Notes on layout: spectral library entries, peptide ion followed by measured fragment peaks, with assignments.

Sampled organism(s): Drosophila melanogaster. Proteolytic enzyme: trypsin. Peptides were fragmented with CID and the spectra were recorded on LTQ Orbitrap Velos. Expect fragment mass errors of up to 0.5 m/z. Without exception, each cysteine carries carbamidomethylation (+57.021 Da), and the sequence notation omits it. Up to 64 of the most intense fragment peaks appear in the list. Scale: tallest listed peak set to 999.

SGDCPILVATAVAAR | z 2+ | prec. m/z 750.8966
392.3 102
420.0 146 b4
441.0 95
449.2 179
487.3 144 y5
491.2 120
538.3 102
563.1 96
588.3 239 y6
612.2 549 b6-H2O
613.3 121 b6-H2O isotope
621.4 245 y12++
630.3 176 b6
636.3 235
643.4 170
644.5 115
648.4 107
658.2 141
659.3 955 y7
660.4 278 y7 isotope
669.2 118
683.9 168
686.5 140
688.4 128
689.2 123
690.1 105
698.0 197
702.2 125
705.3 114
706.5 406
707.4 265
709.6 130
710.5 136
711.3 130
714.3 233
715.2 148
716.1 267
717.7 108
718.6 126
719.5 213
720.5 365
724.2 103
758.5 258 y8
759.5 122 y8 isotope
772.4 124
788.5 104
789.5 112
824.6 111
842.3 300 b8
843.4 148 b8 isotope
858.5 162
859.4 125
871.4 626 y9
872.4 196 y9 isotope
889.4 155
927.5 125
941.3 103
959.4 148
960.6 158
996.9 102
1002.5 104
1081.6 999 y11
1082.6 383 y11 isotope
1087.5 98
Certainty: 99%